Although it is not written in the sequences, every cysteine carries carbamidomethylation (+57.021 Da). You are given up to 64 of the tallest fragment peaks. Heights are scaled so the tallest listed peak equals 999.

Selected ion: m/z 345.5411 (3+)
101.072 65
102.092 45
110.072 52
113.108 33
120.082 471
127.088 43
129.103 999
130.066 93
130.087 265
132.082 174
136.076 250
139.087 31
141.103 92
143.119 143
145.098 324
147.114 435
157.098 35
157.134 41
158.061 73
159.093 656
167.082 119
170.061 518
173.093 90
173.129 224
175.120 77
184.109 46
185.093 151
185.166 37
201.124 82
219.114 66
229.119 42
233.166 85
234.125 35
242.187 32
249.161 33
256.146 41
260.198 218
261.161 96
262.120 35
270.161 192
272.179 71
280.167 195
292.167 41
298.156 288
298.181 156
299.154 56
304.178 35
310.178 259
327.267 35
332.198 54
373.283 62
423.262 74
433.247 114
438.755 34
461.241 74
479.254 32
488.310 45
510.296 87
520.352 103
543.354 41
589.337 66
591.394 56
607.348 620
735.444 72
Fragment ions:
147.114	y1 +K
310.178	y2 +Y
423.262	y3 +L
510.296	y4 +S
607.348	y5 +P
304.178	y5^2+
735.444	y6 +K
129.103	y1-18
130.087	y1-17
292.167	y2-18
589.337	y5-18
272.179	a2
461.241	int(PSLY)
136.076	immonium Y
159.093	immonium W
Sequences that fit:
* IWKPSLYK - firm
Error: +5.2 ppm | Explained intensity: 43% | Residues whose order the peaks leave open: I1-W2

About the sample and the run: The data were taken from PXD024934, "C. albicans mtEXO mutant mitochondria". The sample originates from Candida albicans. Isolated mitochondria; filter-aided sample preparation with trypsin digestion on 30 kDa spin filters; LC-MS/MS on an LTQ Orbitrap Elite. The sample: material: isolated mitochondria; extract: FASP trypsin digest. The enzyme used for digestion was trypsin. Note that the data were acquired on LTQ Orbitrap Elite with HCD fragmentation.